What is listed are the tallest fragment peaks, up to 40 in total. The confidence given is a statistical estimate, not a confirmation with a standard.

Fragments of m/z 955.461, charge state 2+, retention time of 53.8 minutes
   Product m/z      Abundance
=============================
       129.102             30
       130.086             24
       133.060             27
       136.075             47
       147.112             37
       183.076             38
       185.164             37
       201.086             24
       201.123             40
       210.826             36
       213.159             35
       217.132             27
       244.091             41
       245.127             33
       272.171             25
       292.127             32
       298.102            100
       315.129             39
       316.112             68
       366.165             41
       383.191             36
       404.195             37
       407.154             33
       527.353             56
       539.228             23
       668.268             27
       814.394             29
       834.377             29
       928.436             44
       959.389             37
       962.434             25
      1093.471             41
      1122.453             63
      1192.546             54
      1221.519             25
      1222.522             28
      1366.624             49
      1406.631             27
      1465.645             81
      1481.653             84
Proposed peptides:
1. VIYQDVVMQSVEEENK | probable
Explained intensity: 26%
Cleavages seen: 7 of 15
Protein match: Lethal(2) giant larvae protein homolog 1-like isoform X1 (LOC116296285, A0A6P8I5D4)
Location: 169-184
Cleavage: one end was not made by the enzyme
Stretches of unproven order: V1-I2, Y3-Q4, D5-V6, S10-N15
Fragment assignments: 129.102: y1-H2O | 130.086: y1-NH3 | 136.075: Imm-Y | 147.112: y1 | 185.164: a2 | 213.159: b2 | 407.154: YQD internal | 834.377: y7 | 962.434: y8 | 1093.471: y9 | 1192.546: y10 | 1406.631: y12

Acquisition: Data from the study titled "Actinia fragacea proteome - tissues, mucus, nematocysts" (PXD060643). organism=Actinia fragacea. Recorded for this sample: extract: SDT buffer protein extract, trypsin digest. The sample was digested using trypsin. Instrument for these spectra: Q Exactive HF.